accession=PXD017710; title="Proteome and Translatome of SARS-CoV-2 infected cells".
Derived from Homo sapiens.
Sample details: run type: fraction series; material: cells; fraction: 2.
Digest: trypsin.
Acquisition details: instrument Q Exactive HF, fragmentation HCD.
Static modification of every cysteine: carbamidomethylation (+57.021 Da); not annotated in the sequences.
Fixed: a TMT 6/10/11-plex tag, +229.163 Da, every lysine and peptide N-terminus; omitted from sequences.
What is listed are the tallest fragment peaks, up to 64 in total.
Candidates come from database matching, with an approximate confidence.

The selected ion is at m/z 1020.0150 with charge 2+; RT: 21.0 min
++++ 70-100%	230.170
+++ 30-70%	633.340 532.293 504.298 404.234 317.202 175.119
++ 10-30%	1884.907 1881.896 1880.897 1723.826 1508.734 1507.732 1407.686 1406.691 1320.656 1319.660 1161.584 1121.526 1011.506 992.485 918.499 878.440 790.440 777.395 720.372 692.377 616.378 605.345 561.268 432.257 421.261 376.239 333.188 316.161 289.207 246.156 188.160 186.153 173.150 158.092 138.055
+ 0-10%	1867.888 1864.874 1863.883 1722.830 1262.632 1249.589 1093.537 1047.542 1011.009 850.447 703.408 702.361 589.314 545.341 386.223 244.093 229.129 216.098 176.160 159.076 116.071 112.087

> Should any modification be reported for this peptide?
No, none to report.

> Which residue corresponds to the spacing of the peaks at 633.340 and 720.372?
Observed 87.032, residue mass 87.032, matched to serine (S).

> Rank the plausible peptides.
SSQTSGTNEQSSAIVSAR
Probability: 99%

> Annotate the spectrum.
cleaved tag = 230.170, b3 = 532.293, y1 = 175.119, b1 = 317.202, b2 = 404.234, b4 = 633.340, a3 = 504.298, a1 = 289.207, b8 = 992.485, y9 = 918.499, b5 = 720.372, a2 = 376.239, b7 = 878.440, b9 = 1121.526, a4 = 605.345, y1-NH3 = 158.092, y14 13C = 1407.686, y4 = 432.257, y3 = 333.188, y14 = 1406.691, y8 = 790.440, y13 13C = 1320.656, b6 = 777.395, y11 = 1161.584, y13 = 1319.660, prec-NH3++ = 1011.506, y15 13C = 1508.734, y17 13C = 1723.826, y3-NH3 = 316.161, a5 = 692.377, y2 = 246.156, y6 = 616.378, y15 = 1507.732, prec-H2O++ = 1011.009, y7 = 703.408, int NE = 244.093, b10 = 1249.589, R-NH3 immonium = 112.087, a9 = 1093.537, int SQ = 216.098, y17 = 1722.830, y2-NH3 = 229.129, y10 = 1047.542, b5-H2O = 702.361, y5 = 545.341, b2-H2O = 386.223, y12 = 1262.632, a7 = 850.447, int GT = 159.076

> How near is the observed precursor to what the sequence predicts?
Calc. m/z 1020.0138, error +1.2 ppm.